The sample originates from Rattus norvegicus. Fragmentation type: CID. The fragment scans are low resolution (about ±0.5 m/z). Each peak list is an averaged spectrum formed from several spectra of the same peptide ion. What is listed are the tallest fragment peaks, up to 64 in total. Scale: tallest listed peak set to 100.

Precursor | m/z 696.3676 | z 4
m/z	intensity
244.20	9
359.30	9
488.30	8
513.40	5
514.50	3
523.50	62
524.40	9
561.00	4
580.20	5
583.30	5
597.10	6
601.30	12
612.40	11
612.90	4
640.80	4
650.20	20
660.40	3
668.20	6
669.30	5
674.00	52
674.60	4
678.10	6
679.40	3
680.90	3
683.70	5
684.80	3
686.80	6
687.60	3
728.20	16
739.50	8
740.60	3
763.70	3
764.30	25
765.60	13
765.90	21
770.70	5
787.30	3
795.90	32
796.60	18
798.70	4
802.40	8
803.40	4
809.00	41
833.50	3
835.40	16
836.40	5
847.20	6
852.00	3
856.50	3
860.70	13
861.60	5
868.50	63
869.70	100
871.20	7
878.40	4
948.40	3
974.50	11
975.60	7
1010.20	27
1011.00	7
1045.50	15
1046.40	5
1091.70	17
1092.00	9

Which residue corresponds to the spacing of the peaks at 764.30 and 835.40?
Spacing 71.10 -> alanine (A), residue mass 71.04.

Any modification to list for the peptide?
No, nothing to report.

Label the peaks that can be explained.
y2 (244.20), y3 (359.30), y4 (488.30), y9++ (523.50), y5-H2O (583.30), y5 (601.30), b16+++ (612.40), b17+++ (650.20), b6 (660.40), b18+++ (674.00), b19+++ (728.20), b13++ (739.50), y6 (764.30), y13-H2O++ or b20+++ (765.90), b14++ (795.90), b21+++ (809.00), y7 (835.40), y7 iso1 (836.40), b15-H2O++ (860.70), b15++ (869.70), b17++ (974.50), b18++ (1010.20), y9 (1045.50), y9 iso1 (1046.40), b19++ (1091.70)

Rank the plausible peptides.
VVSMDKNLHPLNELFPLAYIEDPK
Chance of being right: 99%

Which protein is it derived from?
Alpha-1-inhibitor 3 (A1i3, P14046), residues 148 to 171; it is shared, with other genes numbering 1.

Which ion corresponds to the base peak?
m/z 869.70 is b15++: the first 15 residues (VVSMDKNLHPLNELF), charge 2+.